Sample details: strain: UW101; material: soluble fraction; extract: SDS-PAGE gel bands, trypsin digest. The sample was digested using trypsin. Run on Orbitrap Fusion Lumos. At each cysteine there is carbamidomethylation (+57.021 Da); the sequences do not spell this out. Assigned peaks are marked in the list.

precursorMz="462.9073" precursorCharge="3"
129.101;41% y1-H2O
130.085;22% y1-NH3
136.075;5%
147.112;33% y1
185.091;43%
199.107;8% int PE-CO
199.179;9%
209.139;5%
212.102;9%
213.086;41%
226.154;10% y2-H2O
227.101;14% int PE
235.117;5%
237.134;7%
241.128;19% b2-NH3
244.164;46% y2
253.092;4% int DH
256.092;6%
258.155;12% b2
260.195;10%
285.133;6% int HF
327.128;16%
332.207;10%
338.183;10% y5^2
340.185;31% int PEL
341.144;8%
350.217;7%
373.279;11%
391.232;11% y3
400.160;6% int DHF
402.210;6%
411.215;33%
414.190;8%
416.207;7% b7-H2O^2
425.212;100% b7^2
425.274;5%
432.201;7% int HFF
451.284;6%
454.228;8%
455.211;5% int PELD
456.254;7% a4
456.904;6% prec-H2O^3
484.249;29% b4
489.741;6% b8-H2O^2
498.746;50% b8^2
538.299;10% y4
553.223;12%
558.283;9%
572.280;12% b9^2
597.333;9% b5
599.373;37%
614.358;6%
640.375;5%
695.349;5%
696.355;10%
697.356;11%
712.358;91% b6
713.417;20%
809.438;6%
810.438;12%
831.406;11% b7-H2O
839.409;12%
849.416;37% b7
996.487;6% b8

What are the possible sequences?
TRPELDHFFPK (prob. 99%)

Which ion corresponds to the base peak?
Peak at m/z 425.212, assigned b7^2: the first 7 residues (TRPELDH), charge 2+.